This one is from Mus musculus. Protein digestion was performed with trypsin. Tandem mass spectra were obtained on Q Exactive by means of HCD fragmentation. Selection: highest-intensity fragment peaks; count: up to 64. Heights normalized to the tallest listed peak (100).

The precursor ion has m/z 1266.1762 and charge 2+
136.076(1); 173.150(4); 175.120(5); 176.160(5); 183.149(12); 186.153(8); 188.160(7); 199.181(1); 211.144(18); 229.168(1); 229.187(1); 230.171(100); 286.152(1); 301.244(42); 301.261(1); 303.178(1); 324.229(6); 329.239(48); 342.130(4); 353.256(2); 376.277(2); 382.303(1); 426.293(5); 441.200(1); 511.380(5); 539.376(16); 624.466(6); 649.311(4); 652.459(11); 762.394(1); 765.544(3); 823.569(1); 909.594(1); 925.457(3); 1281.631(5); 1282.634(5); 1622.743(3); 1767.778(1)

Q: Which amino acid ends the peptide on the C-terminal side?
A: R (arginine).

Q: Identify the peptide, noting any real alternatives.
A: {"(+229.16)-VPLILGSPEDVQEYLSC(+57.02)VQR": "almost certain, 99%"}

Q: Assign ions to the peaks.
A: 175.120 (y1); 303.178 (y2); 649.311 (y5); 762.394 (y6); 925.457 (y7); 1281.631 (y10); 1622.743 (y13); 329.239 (b1); 426.293 (b2); 539.376 (b3); 652.459 (b4); 765.544 (b5); 909.594 (b7); 286.152 (y2-NH3); 301.244 (a1); 511.380 (a3); 624.466 (a4); 183.149 (int. PL-CO); 211.144 (int. PL); 324.229 (int. PLI); 342.130 (int. PED); 441.200 (int. PEDV); 136.076 (imm Y); 230.171 (tag ion); 1282.634 (y10 iso1)

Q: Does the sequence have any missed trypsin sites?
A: It has none.